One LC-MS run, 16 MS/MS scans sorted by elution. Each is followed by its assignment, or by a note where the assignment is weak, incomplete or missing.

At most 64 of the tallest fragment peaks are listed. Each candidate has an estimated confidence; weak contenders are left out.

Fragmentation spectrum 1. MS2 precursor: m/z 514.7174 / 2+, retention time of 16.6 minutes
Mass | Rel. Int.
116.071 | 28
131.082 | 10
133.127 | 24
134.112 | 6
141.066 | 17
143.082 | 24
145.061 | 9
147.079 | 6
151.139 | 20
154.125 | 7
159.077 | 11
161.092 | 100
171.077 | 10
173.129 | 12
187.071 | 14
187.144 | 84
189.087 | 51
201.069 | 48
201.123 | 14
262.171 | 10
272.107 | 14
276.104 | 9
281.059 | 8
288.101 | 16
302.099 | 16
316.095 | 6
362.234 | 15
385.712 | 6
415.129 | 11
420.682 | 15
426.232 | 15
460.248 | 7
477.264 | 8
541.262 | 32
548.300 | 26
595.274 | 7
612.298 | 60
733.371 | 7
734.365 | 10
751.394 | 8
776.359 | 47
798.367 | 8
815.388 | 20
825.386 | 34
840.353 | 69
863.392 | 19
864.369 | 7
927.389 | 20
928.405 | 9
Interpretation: TSC[+125.0477]ADM[+15.9949]QK[+4.0251], probability 0.90
Explained peaks: 151.14 = y1 +K[+4.0251], 426.23 = y3 +M[+15.9949]Q, 541.26 = y4 +D, 612.30 = y5 +A, 840.35 = y6 +C[+125.0477], 420.68 = y6(2+), 927.39 = y7 +S, 189.09 = b2 +TS, 133.13 = y1-H2O, 134.11 = y1-NH3, 262.17 = y2-NH3, 362.23 = y3-CH4SO, 477.26 = y4-CH4SO, 548.30 = y5-CH4SO, 595.27 = y5-NH3, 776.36 = y6-CH4SO, 863.39 = y7-CH4SO, 171.08 = b2-H2O, 161.09 = a2, 159.08 = internal AD-CO, 187.07 = internal AD, 276.10 = internal M[+15.9949]Q, 288.10 = internal SC[+125.0477]-CO, 316.10 = internal SC[+125.0477], 415.13 = internal C[+125.0477]AD

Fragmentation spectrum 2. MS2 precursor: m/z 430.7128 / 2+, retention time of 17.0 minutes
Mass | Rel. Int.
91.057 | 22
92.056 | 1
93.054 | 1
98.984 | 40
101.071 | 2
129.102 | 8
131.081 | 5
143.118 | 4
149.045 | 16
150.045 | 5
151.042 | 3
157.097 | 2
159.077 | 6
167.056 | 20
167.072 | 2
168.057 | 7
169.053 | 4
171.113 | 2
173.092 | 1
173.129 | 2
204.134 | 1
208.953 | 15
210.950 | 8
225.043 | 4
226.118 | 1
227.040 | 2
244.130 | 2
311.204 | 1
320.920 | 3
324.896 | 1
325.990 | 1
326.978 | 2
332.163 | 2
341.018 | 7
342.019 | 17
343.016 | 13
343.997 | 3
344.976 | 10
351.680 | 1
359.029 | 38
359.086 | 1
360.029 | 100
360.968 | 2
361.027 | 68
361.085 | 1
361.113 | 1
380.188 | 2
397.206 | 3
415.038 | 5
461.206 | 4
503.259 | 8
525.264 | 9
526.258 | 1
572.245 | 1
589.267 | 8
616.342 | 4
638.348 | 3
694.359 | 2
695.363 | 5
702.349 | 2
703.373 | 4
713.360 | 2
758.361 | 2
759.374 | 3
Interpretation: TGIQEM(ox)R(+10), probability 0.75
Explained peaks: 332.16 = y2 +M(ox)R(+10), 461.21 = y3 +E, 589.27 = y4 +Q, 702.35 = y5 +I, 351.68 = y5(2+), 759.37 = y6 +G, 380.19 = y6(2+), 159.08 = b2 +TG, 397.21 = y3-CH4SO, 525.26 = y4-CH4SO, 572.25 = y4-NH3, 638.35 = y5-CH4SO, 131.08 = a2, 101.07 = immonium Q

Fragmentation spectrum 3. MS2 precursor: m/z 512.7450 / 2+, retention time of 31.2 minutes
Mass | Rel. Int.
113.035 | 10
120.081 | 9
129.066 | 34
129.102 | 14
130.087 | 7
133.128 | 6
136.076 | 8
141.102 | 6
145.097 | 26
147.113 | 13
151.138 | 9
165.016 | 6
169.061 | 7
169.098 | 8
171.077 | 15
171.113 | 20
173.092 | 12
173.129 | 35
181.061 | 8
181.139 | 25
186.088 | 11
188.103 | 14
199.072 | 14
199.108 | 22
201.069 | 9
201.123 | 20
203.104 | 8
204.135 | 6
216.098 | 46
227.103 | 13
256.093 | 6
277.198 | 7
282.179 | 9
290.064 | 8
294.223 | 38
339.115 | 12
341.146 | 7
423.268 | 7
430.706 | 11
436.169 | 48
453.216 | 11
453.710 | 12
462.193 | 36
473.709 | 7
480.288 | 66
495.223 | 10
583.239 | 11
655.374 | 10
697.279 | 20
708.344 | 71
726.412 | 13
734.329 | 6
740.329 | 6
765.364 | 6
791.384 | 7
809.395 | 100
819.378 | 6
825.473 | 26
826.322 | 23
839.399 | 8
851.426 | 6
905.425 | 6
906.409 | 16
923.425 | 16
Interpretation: TNTC[+125.0477]GELR[+6.0201], probability 0.90
Explained peaks: 181.14 = y1 +R[+6.0201], 294.22 = y2 +L, 423.27 = y3 +E, 480.29 = y4 +G, 708.34 = y5 +C[+125.0477], 809.40 = y6 +T, 216.10 = b2 +TN, 277.20 = y2-NH3, 791.38 = y6-H2O, 905.43 = y7-H2O, 906.41 = y7-NH3, 453.22 = y7-H2O(2+), 453.71 = y7-NH3(2+), 199.07 = b2-NH3, 188.10 = a2

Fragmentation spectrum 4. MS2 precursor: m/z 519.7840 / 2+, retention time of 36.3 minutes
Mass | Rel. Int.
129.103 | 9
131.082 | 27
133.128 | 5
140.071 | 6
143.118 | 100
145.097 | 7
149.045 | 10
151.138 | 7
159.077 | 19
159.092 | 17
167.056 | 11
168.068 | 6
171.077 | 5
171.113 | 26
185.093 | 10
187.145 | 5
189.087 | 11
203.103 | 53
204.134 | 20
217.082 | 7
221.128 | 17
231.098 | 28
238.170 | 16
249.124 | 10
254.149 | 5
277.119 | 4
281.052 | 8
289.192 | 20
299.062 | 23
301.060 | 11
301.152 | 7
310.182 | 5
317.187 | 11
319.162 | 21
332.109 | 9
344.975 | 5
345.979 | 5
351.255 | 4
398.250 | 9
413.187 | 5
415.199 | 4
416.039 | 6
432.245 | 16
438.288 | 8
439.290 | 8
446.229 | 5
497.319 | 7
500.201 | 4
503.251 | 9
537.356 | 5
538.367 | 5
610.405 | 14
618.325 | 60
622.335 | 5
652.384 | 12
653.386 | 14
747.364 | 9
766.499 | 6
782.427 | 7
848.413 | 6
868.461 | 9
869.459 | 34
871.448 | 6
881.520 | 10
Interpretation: GLSEDVSISK(+4), probability 0.95
Explained peaks: 151.14 = y1 +K(+4), 238.17 = y2 +S, 351.26 = y3 +I, 438.29 = y4 +S, 537.36 = y5 +V, 652.38 = y6 +D, 868.46 = y8 +SE, 171.11 = b2 +GL, 133.13 = y1-H2O, 143.12 = a2, 332.11 = internal SED

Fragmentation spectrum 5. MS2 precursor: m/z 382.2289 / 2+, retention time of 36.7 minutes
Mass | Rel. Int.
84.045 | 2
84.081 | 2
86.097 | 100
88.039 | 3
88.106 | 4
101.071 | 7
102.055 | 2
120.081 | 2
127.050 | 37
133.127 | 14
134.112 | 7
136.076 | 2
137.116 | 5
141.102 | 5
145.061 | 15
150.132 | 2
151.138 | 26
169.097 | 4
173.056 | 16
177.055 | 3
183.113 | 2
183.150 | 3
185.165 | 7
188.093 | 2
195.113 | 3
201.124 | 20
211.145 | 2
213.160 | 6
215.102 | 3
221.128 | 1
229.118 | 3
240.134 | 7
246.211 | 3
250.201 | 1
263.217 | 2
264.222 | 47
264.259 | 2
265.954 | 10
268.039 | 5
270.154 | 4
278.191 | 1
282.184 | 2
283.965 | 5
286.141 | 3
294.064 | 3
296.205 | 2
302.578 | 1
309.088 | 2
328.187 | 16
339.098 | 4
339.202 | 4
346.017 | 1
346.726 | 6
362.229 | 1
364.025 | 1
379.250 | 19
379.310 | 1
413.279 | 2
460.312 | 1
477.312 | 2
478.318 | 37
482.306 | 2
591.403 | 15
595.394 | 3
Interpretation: GDIVDIK(+4), probability 0.99
Explained peaks: 151.14 = y1 +K(+4), 264.22 = y2 +I, 379.25 = y3 +D, 478.32 = y4 +V, 591.40 = y5 +I, 296.21 = y5(2+), 173.06 = b2 +GD, 286.14 = b3 +I, 133.13 = y1-H2O, 134.11 = y1-NH3, 246.21 = y2-H2O, 460.31 = y4-H2O, 145.06 = a2, 185.17 = internal IV-CO, 201.12 = internal DI-CO, 213.16 = internal IV, 215.10 = internal VD, 229.12 = internal DI, 328.19 = internal DIV, 86.10 = immonium L/I, 88.04 = immonium D

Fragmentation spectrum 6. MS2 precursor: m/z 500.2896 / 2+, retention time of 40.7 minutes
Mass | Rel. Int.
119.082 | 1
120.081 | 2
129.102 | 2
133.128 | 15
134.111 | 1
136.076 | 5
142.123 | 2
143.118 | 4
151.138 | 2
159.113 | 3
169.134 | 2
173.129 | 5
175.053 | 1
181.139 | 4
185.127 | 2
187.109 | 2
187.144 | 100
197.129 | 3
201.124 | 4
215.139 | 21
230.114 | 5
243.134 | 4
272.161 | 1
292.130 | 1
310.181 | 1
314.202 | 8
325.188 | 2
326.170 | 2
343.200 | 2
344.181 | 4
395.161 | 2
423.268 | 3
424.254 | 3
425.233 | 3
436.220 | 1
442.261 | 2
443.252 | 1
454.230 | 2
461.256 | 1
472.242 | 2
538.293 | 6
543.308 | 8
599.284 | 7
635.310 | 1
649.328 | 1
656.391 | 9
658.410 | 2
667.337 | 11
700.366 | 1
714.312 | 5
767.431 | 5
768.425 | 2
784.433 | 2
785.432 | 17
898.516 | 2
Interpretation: TLELTQYK(+4), probability 0.99
Explained peaks: 151.14 = y1 +K(+4), 314.20 = y2 +Y, 442.26 = y3 +Q, 543.31 = y4 +T, 272.16 = y4(2+), 656.39 = y5 +L, 785.43 = y6 +E, 898.52 = y7 +L, 215.14 = b2 +TL, 344.18 = b3 +E, 133.13 = y1-H2O, 134.11 = y1-NH3, 425.23 = y3-NH3, 767.43 = y6-H2O, 197.13 = b2-H2O, 326.17 = b3-H2O, 187.14 = a2, 230.11 = internal TQ, 243.13 = internal LE, 292.13 = internal QY, 325.19 = internal LTQ-H2O, 343.20 = internal LTQ, 472.24 = internal ELTQ, 136.08 = immonium Y

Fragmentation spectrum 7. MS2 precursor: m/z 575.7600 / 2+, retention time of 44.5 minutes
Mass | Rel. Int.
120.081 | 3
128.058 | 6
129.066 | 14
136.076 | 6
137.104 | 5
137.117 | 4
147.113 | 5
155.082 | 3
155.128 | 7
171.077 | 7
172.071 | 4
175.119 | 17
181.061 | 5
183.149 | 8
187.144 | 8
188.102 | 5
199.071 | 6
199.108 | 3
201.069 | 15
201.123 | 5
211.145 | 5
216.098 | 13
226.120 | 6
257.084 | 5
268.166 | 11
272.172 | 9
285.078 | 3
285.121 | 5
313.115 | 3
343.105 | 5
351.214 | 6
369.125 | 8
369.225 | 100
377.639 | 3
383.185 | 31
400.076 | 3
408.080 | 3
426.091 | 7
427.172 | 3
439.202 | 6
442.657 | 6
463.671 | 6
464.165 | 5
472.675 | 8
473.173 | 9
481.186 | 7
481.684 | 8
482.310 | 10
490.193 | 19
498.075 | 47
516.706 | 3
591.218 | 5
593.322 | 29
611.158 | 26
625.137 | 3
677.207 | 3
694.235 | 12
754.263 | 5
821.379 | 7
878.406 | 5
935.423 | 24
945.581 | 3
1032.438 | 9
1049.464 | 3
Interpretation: TNGGC[+125.0477]PIC[+125.0477]K[+8.0142], probability 0.90
Explained peaks: 155.13 = y1 +K[+8.0142], 383.19 = y2 +C[+125.0477], 593.32 = y4 +PI, 821.38 = y5 +C[+125.0477], 878.41 = y6 +G, 935.42 = y7 +G, 1049.46 = y8 +N, 216.10 = b2 +TN, 137.12 = y1-H2O, 1032.44 = y8-NH3, 199.07 = b2-NH3, 313.12 = b4-NH3, 188.10 = a2, 439.20 = internal C[+125.0477]PI

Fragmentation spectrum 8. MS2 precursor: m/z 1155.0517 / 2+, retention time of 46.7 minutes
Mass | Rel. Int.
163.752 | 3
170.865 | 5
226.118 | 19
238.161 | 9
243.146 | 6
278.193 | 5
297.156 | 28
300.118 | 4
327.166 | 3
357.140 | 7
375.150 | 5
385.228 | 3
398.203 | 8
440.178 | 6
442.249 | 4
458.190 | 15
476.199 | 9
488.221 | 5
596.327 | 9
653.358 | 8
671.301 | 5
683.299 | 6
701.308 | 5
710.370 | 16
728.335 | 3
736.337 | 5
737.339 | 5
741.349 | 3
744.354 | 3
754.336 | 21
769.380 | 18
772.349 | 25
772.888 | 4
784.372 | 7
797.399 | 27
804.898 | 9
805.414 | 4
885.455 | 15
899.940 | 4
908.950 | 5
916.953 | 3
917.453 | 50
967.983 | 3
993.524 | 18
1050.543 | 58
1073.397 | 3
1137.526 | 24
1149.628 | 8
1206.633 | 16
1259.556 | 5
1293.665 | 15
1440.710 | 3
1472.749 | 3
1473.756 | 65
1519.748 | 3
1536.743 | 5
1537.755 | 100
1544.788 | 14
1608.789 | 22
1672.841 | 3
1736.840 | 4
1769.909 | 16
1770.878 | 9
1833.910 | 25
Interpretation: TGSETPQAPM(ox)SGVGPVSGGPGGFGR(+6), probability 0.99
Explained peaks: 238.16 = y2 +GR(+6), 385.23 = y3 +F, 442.25 = y4 +G, 596.33 = y6 +PG, 710.37 = y8 +GG, 797.40 = y9 +S, 993.52 = y11 +PV, 1050.54 = y12 +G, 1149.63 = y13 +V, 1206.63 = y14 +G, 1293.67 = y15 +S, 1440.71 = y16 +M(ox), 1537.76 = y17 +P, 769.38 = y17(2+), 1608.79 = y18 +A, 804.90 = y18(2+), 1736.84 = y19 +Q, 1833.91 = y20 +P, 917.45 = y20(2+), 967.98 = y21(2+) +T, 375.15 = b4, 476.20 = b5 +T, 701.31 = b7 +PQ, 772.35 = b8 +A, 1259.56 = b13, 1473.76 = y17-CH4SO, 1519.75 = y17-H2O, 1544.79 = y18-CH4SO, 1672.84 = y19-CH4SO, 1769.91 = y20-CH4SO, 885.46 = y20-CH4SO(2+), 908.95 = y20-NH3(2+), 357.14 = b4-H2O, 458.19 = b5-H2O, 683.30 = b7-H2O, 754.34 = b8-H2O, 744.35 = a8, 226.12 = internal PQ, 297.16 = internal PQA, 327.17 = internal TPQ, 398.20 = internal TPQA, 488.22 = internal PM(ox)SGV

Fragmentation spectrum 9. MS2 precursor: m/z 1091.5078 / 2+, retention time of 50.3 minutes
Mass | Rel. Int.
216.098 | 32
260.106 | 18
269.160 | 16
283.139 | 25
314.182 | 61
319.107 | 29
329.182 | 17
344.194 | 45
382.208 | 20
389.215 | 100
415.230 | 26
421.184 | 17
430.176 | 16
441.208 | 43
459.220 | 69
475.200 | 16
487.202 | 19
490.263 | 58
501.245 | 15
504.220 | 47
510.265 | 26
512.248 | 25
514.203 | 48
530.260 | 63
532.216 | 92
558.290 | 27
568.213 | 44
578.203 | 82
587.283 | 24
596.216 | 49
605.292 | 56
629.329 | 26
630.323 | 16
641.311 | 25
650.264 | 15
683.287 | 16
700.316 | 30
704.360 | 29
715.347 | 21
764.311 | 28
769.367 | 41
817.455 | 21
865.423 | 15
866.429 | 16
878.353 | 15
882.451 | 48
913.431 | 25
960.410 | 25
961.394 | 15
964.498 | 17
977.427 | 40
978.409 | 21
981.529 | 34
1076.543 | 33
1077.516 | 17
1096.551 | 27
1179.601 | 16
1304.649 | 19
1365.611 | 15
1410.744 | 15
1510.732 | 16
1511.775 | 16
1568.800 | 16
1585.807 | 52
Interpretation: GGYGGGM(ox)PANVQMQLVDTK(gg)AG as its M+1 isotope, probability 0.98
Explained peaks: 389.22 = y3 +K(gg)AG, 490.26 = y4 +T, 605.29 = y5 +D, 704.36 = y6 +V, 817.46 = y7 +L, 1076.54 = y9 +MQ, 1585.81 = y14, 596.22 = b7, 764.31 = b9 +PA, 878.35 = b10 +N, 977.43 = b11 +V, 587.28 = y5-H2O, 1568.80 = y14-NH3, 260.11 = b3-H2O, 532.22 = b7-CH4SO, 578.20 = b7-H2O, 283.14 = internal PAN, 319.11 = internal GGGM(ox), 382.21 = internal PANV, 415.23 = internal TK(gg)A, 430.18 = internal M(ox)PAN, 441.21 = internal DTK(gg)-H2O, 459.22 = internal DTK(gg), 530.26 = internal DTK(gg)A, 558.29 = internal VDTK(gg), 641.31 = internal PANVQM

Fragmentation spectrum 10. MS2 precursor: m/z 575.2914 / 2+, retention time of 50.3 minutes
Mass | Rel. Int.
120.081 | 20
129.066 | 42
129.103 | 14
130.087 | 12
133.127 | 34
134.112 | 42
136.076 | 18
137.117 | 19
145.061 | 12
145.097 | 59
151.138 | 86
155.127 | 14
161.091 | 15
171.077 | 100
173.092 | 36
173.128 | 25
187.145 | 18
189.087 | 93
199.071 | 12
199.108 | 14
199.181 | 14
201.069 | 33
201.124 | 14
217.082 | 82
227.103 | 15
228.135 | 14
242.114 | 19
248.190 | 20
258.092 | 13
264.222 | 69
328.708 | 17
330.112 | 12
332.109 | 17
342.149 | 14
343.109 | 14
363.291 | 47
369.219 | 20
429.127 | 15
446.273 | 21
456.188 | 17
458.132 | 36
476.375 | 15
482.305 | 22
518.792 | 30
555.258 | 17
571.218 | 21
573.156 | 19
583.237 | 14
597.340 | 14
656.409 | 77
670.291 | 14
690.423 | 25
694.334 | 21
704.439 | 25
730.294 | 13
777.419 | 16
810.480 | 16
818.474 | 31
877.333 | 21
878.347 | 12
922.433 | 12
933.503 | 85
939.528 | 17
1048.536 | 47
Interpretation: TDDNC[+125.0477]IVLK[+4.0251], probability 0.90
Explained peaks: 151.14 = y1 +K[+4.0251], 264.22 = y2 +L, 363.29 = y3 +V, 476.38 = y4 +I, 818.47 = y6 +NC[+125.0477], 933.50 = y7 +D, 1048.54 = y8 +D, 217.08 = b2 +TD, 332.11 = b3 +D, 133.13 = y1-H2O, 134.11 = y1-NH3, 199.07 = b2-H2O, 429.13 = b4-NH3, 189.09 = a2, 458.13 = internal DNC[+125.0477], 555.26 = internal NC[+125.0477]IV, 571.22 = internal DNC[+125.0477]I

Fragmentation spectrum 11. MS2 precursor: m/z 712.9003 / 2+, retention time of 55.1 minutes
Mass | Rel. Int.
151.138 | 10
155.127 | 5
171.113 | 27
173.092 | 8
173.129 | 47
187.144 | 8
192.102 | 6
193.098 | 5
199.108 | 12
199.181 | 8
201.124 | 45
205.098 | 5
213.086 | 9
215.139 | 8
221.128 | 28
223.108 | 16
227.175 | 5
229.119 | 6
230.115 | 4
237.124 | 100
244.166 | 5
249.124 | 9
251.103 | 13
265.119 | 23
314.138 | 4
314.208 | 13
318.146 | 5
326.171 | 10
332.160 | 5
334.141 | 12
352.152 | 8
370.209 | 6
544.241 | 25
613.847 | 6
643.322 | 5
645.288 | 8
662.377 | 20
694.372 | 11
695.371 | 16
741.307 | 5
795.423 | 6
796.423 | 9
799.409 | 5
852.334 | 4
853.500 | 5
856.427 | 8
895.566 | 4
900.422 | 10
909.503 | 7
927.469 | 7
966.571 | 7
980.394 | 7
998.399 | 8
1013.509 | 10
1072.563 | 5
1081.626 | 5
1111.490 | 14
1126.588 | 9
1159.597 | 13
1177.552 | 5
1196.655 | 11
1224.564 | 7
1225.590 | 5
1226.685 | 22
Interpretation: TPPYLQLQVTEK(+8), probability 0.65
Explained peaks: 155.13 = y1 +K(+8), 966.57 = y8, 1226.69 = y10 +PY, 613.85 = y10(2+), 662.38 = y11(2+) +P, 199.11 = b2 +TP, 796.42 = b7-NH3, 171.11 = a2

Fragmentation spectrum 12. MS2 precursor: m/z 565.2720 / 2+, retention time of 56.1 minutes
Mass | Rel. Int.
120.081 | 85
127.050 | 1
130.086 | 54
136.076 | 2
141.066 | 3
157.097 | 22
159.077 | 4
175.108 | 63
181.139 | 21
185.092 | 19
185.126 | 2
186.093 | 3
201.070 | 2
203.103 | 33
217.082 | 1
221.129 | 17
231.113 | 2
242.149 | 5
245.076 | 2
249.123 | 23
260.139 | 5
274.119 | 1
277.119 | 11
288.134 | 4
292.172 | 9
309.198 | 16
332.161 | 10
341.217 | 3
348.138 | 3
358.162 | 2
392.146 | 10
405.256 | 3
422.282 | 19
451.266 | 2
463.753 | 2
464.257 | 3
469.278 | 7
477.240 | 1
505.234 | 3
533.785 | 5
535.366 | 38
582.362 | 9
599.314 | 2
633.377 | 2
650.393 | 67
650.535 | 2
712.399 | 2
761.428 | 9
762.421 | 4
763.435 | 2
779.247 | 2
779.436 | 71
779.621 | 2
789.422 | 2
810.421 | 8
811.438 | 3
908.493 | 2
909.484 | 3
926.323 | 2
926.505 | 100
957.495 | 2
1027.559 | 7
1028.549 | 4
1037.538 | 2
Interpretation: GDFC[+125.0477]IQVGR[+10.0083], probability 0.90
Explained peaks: 185.13 = y1 +R[+10.0083], 242.15 = y2 +G, 341.22 = y3 +V, 469.28 = y4 +Q, 582.36 = y5 +I, 810.42 = y6 +C[+125.0477], 957.50 = y7 +F, 451.27 = y4-H2O, 120.08 = immonium F

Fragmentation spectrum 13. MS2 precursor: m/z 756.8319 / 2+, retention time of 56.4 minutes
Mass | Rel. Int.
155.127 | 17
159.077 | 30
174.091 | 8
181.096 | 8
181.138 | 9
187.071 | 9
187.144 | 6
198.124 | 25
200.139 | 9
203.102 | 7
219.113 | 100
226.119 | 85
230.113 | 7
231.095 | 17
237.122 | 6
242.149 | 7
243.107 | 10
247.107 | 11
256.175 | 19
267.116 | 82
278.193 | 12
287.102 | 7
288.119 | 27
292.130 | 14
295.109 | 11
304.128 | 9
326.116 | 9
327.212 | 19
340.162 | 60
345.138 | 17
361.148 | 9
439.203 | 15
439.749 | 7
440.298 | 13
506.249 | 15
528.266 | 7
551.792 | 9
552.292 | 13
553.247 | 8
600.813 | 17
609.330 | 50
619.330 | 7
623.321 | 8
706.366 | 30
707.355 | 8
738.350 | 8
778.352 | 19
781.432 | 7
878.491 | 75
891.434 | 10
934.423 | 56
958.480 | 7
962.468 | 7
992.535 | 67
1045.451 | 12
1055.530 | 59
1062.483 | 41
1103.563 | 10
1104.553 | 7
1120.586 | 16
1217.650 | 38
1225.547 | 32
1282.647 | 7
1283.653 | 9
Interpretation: TGEYQC[+125.0477]SLC[+125.0477]PR[+6.0201], probability 0.90
Explained peaks: 181.14 = y1 +R[+6.0201], 278.19 = y2 +P, 506.25 = y3 +C[+125.0477], 619.33 = y4 +L, 706.37 = y5 +S, 934.42 = y6 +C[+125.0477], 1062.48 = y7 +Q, 1225.55 = y8 +Y, 159.08 = b2 +TG, 288.12 = b3 +E, 1045.45 = y7-NH3

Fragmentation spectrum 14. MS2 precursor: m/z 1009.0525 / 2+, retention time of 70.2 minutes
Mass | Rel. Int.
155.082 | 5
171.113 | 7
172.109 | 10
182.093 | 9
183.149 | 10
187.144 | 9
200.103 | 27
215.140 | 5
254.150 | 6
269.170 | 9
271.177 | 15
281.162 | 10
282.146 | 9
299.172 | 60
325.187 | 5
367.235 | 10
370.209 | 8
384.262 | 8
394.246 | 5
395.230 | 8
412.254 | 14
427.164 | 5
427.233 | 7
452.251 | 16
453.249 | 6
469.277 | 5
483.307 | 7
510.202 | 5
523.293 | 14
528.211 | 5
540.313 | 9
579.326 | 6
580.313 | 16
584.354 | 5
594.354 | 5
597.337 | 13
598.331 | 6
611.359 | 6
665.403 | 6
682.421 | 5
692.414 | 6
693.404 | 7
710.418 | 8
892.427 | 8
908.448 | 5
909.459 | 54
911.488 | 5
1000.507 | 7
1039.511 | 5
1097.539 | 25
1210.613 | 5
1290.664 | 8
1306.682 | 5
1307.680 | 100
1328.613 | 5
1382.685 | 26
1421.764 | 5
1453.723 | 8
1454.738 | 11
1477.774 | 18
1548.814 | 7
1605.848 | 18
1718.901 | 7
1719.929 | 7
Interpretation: QAVLGAGLPISTPC[+125.0477]TTINK[+8.0142], probability 0.90
Explained peaks: 269.17 = y2 +NK[+8.0142], 483.31 = y4 +TI, 584.35 = y5 +T, 909.46 = y7 +PC[+125.0477], 1097.54 = y9 +ST, 1210.61 = y10 +I, 1307.68 = y11 +P, 1477.77 = y13 +GL, 1548.81 = y14 +A, 1605.85 = y15 +G, 1718.90 = y16 +L, 200.10 = b2 +QA, 299.17 = b3 +V, 412.25 = b4 +L, 469.28 = b5 +G, 540.31 = b6 +A, 597.34 = b7 +G, 710.42 = b8 +L, 892.43 = y7-NH3, 1290.66 = y11-NH3, 182.09 = b2-H2O, 281.16 = b3-H2O, 282.15 = b3-NH3, 394.25 = b4-H2O, 395.23 = b4-NH3, 452.25 = b5-NH3, 523.29 = b6-NH3, 579.33 = b7-H2O, 580.31 = b7-NH3, 692.41 = b8-H2O, 693.40 = b8-NH3, 172.11 = a2, 271.18 = a3, 384.26 = a4, 682.42 = a8, 171.11 = internal AV, 187.14 = internal TI-CO, 215.14 = internal TI, 427.16 = internal TPC[+125.0477], 528.21 = internal TPC[+125.0477]T

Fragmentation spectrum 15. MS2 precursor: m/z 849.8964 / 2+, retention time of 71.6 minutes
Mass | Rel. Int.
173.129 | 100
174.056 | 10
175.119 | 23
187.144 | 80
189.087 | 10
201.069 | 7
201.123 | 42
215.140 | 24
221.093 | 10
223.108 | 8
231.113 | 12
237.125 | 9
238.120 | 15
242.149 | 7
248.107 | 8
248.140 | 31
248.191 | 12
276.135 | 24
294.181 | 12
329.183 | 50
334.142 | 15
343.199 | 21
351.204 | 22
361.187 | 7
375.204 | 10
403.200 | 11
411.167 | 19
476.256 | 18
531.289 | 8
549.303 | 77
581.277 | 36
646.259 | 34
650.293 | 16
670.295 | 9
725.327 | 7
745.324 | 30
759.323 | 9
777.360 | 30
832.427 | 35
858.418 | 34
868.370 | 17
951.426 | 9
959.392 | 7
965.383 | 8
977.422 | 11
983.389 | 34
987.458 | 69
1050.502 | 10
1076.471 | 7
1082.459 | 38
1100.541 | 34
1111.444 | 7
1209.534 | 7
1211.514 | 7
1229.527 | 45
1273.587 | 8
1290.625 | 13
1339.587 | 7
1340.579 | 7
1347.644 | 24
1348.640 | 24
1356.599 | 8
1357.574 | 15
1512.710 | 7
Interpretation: TSYGW[+3.9949]IEIVGC[+125.0477]ADR, probability 0.40
Explained peaks: 175.12 = y1 +R, 361.19 = y3 +AD, 646.26 = y5 +GC[+125.0477], 745.32 = y6 +V, 858.42 = y7 +I, 987.46 = y8 +E, 1100.54 = y9 +I, 1290.63 = y10 +W[+3.9949], 1347.64 = y11 +G, 189.09 = b2 +TS, 1273.59 = y10-NH3, 334.14 = b3-H2O, 411.17 = internal YGW[+3.9949], 1348.64 = y11 M+1

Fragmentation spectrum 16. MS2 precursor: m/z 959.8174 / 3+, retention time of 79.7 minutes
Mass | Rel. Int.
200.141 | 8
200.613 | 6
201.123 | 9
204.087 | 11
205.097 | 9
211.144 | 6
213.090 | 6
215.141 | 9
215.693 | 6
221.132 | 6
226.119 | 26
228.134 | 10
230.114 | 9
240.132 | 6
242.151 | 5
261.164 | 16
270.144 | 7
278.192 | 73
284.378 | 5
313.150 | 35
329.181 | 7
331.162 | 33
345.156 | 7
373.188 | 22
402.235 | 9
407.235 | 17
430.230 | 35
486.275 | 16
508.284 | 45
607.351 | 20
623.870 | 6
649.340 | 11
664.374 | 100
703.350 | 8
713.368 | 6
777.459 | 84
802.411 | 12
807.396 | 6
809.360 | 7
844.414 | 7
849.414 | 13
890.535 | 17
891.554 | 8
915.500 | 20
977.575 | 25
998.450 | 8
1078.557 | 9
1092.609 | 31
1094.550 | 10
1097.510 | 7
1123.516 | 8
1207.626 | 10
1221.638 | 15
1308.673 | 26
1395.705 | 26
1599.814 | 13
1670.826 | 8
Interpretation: TTQVPQFLYEAGFSSEDSIIGVTEPR(+6), probability 0.99
Explained peaks: 278.19 = y2 +PR(+6), 407.24 = y3 +E, 508.28 = y4 +T, 607.35 = y5 +V, 664.37 = y6 +G, 777.46 = y7 +I, 890.54 = y8 +I, 977.58 = y9 +S, 1092.61 = y10 +D, 1221.64 = y11 +E, 1308.67 = y12 +S, 1395.71 = y13 +S, 1599.81 = y15 +GF, 1670.83 = y16 +A, 331.16 = b3 +TTQ, 430.23 = b4 +V, 802.41 = b7 +PQF, 915.50 = b8 +L, 1078.56 = b9 +Y, 261.16 = y2-NH3, 313.15 = b3-H2O, 402.24 = a4, 200.14 = internal QV-CO, 201.12 = internal SI, 205.10 = internal GF, 226.12 = internal PQ, 228.13 = internal QV, 230.11 = internal TQ, 329.18 = internal TQV, 373.19 = internal PQF, 486.28 = internal PQFL, 649.34 = internal PQFLY

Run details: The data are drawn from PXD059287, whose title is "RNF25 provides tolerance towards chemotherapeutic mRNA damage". Organism: Homo sapiens. The sample: strain: HAP1; material: cells; dose: 5 µM; time: 4 hours; extract: diGly (ubiquitin remnant) peptide enrichment. Proteins were digested with trypsin. Instrument = Q Exactive Plus; fragmentation = HCD.